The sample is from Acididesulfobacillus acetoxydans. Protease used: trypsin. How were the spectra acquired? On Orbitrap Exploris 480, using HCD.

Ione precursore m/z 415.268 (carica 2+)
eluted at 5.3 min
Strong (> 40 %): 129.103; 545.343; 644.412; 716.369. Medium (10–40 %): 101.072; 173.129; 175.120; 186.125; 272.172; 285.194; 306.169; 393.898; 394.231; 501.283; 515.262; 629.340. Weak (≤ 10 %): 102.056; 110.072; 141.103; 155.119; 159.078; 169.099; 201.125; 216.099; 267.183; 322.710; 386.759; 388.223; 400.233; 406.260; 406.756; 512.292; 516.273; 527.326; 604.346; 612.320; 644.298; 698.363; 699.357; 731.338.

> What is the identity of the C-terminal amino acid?
R, arginine.

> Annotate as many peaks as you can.
102.056 [imm. E], 169.099 [b2-17], 175.120 [y1], 186.125 [b2], 267.183 [b3-18], 285.194 [b3], 322.710 [y5^2+], 386.759 [y6^2+], 406.260 [precursor-18^2+], 406.756 [precursor-17^2+], 527.326 [b5], 545.343 [y4], 644.412 [y5]

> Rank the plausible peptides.
  GKVELKR, 0.99

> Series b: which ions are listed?
b2, b3 and b5.

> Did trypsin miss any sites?
Yes; the enzyme missed 2, after K2 and K6.

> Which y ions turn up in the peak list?
y1, y4, y5 and y6.